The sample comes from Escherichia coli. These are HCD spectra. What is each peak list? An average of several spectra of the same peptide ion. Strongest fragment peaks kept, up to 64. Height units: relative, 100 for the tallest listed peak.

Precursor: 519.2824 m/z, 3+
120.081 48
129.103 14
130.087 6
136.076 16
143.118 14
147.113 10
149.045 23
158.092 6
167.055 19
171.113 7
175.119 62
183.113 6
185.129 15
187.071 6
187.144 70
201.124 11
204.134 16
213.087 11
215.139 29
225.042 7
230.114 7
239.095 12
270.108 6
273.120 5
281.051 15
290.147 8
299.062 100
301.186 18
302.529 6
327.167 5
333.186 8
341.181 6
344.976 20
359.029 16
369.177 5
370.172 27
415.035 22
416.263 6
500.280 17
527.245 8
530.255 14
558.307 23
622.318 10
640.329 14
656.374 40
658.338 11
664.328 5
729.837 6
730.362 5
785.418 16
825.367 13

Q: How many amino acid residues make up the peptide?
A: 15 residues in total.

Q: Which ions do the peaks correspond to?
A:
175.12,y1
290.15,y2
500.28,y4
656.37,y6
785.42,y7
215.14,b2
658.34,b7
158.09,y1-NH3
273.12,y2-NH3
370.17,y3-NH3
640.33,b7-H2O
187.14,a2

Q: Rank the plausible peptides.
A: TLIDASGLEVGLPDR
ID confidence: 99%

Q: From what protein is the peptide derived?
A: 2,3-bisphosphoglycerate-independent phosphoglycerate mutase (gpmI, P37689), residues 45 to 59.

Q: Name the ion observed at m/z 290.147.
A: The peak at m/z 290.147 is the ion y2, which here means the last 2 residues (DR), charge 1+.

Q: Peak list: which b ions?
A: b2 and b7.